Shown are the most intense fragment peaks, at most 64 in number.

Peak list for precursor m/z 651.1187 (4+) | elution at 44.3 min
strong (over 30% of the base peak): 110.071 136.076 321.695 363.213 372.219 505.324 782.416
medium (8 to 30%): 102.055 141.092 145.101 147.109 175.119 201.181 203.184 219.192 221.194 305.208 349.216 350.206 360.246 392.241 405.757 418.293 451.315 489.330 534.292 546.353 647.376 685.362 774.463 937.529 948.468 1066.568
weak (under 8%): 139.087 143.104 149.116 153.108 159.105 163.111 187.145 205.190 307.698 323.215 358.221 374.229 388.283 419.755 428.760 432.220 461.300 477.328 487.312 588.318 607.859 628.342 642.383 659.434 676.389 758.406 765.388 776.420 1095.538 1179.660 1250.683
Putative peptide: (itraq8)-LAGLDYELAHK(itraq8)PGPVAGER
Est. probability: 99%
Modifications: an iTRAQ 8-plex tag on the N-terminus and an iTRAQ 8-plex tag on K11
Theoretical neutral mass: 2600.4536 Da
Bond coverage: 15 of 18
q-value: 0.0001
Peaks accounted for: imm(H) = 110.071; y8 = 782.416; imm(Y) = 136.076; b5 = 774.463; b1 = 418.293; b7 = 1066.568; b3 = 546.353; y1 = 175.119; imm(E) = 102.055; b2 = 489.330; y7 = 685.362; b6 = 937.529; y9 2+ = 607.859; y6 = 628.342; b4 = 659.434; y8-NH3 = 765.388; b8 = 1179.660; y4 = 432.220; b9 = 1250.683; y10 2+ = 676.389

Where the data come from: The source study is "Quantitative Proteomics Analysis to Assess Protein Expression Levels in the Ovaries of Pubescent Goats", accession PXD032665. The material is from Capra hircus. Recorded for this sample: strain: Anhui white goat; material: ovary; itraq mix: prepubertal and pubertal ovaries. The sample was digested using trypsin. Measurements were performed with Q Exactive HF as the instrument.